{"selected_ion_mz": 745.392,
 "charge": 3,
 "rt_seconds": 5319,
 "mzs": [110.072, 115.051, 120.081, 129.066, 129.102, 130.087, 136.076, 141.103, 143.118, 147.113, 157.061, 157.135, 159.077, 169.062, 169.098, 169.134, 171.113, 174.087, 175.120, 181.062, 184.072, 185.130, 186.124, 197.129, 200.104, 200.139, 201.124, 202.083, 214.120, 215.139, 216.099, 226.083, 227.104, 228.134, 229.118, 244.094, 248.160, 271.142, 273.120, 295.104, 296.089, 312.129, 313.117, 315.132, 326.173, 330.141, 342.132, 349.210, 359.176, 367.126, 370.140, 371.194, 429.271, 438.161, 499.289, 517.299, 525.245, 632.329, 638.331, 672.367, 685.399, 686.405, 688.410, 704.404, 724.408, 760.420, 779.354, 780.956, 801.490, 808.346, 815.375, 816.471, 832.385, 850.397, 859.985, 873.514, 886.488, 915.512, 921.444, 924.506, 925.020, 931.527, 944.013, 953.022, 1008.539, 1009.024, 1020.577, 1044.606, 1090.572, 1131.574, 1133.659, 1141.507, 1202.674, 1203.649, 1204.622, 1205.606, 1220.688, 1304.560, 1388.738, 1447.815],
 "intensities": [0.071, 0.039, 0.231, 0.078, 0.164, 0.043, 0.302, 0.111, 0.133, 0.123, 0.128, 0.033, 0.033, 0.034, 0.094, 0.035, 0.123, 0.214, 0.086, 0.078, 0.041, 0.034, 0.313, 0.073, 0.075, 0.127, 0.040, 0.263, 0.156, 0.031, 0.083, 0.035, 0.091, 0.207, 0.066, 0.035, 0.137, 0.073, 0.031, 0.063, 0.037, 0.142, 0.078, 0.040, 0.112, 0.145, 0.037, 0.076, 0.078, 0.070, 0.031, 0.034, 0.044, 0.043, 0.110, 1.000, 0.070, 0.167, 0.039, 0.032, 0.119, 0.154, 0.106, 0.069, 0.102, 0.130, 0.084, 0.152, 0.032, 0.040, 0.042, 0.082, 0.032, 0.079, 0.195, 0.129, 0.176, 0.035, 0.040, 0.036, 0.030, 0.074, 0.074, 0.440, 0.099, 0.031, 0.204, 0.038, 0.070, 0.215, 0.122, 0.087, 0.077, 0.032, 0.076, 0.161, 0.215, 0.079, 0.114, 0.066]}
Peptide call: NSQGESALNLSLFLKDPATTK
Est. probability: 0.99
Next best: none
Modified residues: none | Explained intensity: 57% | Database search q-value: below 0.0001 | Precursor neutral mass: 2233.154 Da | Residues whose order the peaks leave open: N1-S2, N9-L10, P17-A18
Peak annotations: 517.299 [y5] | 953.022 [y18++] | 202.083 [b2] | 120.081 [imm(F)] | 1220.688 [y11] | 174.087 [a2] | 228.134 [int. LN] | 1020.577 [y9] | 859.985 [y16++] | 632.329 [y6] | 129.102 [y1-H2O] | 780.956 [y14++] | 330.141 [b3] | 312.129 [b3-H2O] | 248.160 [y2] | 760.420 [y7] | 873.514 [y8] | 200.139 [int. LN-CO] | 147.113 [y1] | 1133.659 [y10] | 141.103 [int. PA-CO] | 499.289 [y5-H2O] | 724.408 [y13++] | 1008.539 [y19-NH3++] | 169.098 [int. PA] | 216.099 [int. SQ] | 816.471 [y15++] | 313.117 [b3-NH3] | 1202.674 [y11-H2O] | 349.210 [y3] | 944.013 [y18-H2O++] | 1447.815 [y13] | 130.087 [y1-NH3] | 184.072 [b2-H2O] | 315.132 [int. QGE] | 201.124 [int. LS] | 924.506 [y17++] | 915.512 [y17-H2O++] | 185.130 [int. AL] | 371.194 [int. PATT] | 157.135 [int. AL-CO] | 159.077 [int. SA] | 1203.649 [y11-NH3] | 273.120 [int. SQG] | 370.140 [b4-NH3]

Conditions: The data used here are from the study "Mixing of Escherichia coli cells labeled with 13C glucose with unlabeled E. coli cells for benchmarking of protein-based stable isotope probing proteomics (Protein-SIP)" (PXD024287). Sampled organism(s): Escherichia coli. Conditions of this sample: strain: K-12; material: cell pellet; medium: M9 minimal medium with glucose. Proteins were digested with trypsin. For these measurements the instrument was Q Exactive Plus and fragmentation was done by HCD.